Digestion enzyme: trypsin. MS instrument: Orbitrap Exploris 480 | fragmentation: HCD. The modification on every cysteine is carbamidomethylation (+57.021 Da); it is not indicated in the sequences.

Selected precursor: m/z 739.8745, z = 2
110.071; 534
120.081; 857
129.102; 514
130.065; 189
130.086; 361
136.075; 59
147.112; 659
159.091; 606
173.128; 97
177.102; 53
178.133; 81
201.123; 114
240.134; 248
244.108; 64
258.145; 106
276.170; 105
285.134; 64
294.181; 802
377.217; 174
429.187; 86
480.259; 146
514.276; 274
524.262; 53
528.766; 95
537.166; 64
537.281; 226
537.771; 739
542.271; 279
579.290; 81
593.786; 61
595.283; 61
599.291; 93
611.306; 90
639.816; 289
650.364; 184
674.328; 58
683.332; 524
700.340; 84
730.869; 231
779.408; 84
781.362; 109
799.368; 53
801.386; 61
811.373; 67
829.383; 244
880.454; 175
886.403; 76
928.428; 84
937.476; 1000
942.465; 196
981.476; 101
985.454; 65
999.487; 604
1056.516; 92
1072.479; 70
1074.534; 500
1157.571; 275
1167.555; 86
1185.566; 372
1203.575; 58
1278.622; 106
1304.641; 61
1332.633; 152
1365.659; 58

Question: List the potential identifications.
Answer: LSGFHGTELGWFK [confident]

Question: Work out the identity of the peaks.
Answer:
mz,ion
110.07,imm H
120.08,imm F
129.10,y1-H2O
130.09,y1-NH3
147.11,y1
159.09,imm W
173.13,a2
201.12,b2
240.13,b3-H2O
244.11,int GW
258.15,b3
276.17,y2-H2O
285.13,int FH
294.18,y2
429.19,int SGFH
480.26,y3
514.28,a5
524.26,b5-H2O
528.77,y9-H2O++
537.28,y4
537.77,y9++
542.27,b5
599.29,b6
611.31,y10++
639.82,y11++
650.36,y5
674.33,y12-H2O++
683.33,y12++
700.34,b7
730.87,parent-H2O++
779.41,y6
801.39,a8
811.37,b8-H2O
829.38,b8
880.45,y7
937.48,y8
942.47,b9
981.48,b10-H2O
999.49,b10
1056.52,y9-H2O
1074.53,y9
1157.57,a11
1167.56,b11-H2O
1185.57,b11
1278.62,y11
1304.64,a12
1332.63,b12
1365.66,y12

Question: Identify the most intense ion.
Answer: m/z 937.476 is due to y8, that is, the last 8 residues (GTELGWFK), charge 1+.